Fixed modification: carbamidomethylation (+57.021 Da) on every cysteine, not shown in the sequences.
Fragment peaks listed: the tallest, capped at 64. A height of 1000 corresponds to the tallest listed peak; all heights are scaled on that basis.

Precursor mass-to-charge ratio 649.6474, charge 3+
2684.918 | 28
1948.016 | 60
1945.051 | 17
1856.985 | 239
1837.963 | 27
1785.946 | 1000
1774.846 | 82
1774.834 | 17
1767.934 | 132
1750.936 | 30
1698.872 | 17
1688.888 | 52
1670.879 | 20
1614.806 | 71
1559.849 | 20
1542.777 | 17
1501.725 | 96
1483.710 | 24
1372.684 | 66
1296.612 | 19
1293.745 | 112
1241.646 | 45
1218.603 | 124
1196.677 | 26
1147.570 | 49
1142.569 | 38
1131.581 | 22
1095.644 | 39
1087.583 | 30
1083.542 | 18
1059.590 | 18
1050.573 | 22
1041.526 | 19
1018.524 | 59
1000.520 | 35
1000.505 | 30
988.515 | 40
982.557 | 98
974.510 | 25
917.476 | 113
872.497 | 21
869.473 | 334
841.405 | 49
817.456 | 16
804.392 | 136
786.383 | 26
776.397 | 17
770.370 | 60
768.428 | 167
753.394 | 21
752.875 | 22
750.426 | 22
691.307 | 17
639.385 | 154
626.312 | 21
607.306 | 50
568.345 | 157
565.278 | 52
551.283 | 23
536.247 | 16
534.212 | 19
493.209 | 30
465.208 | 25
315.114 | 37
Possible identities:
1) ATCIEMVTSLAYTHHGR (confidence 90%)
Calculated monoisotopic mass: 1945.9139 Da
Explained intensity: 13%
Backbone bonds with an ion: 10 of 16
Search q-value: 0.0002
Source protein: 26S proteasome non-ATPase regulatory subunit 5 (PSMD5, Q16401)
Taxon: Homo sapiens
Precursor neutral mass: 1945.920 Da
Order not fixed by the main ion series: A1-T2, S9-L10, T13-R17
Interpreted peaks:
mz,ion
1501.725,y13
1614.806,y14
1372.684,y12
770.370,y6
607.306,y5
841.405,y7
1241.646,y11
1142.569,y10
315.114,b3-H2O
1483.710,y13-H2O
1041.526,y9
1774.834,y15

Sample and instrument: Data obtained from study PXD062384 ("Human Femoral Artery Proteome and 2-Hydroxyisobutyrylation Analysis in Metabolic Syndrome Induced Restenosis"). The sample was sourced from Homo sapiens. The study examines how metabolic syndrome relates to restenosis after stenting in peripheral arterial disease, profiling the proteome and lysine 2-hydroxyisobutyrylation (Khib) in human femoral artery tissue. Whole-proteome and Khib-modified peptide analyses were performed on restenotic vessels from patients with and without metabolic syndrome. The proteins were cleaved with trypsin. The mass spectrometer was timsTOF Pro. Fragment peaks have been charge-reduced to 1+ wherever their charge could be determined.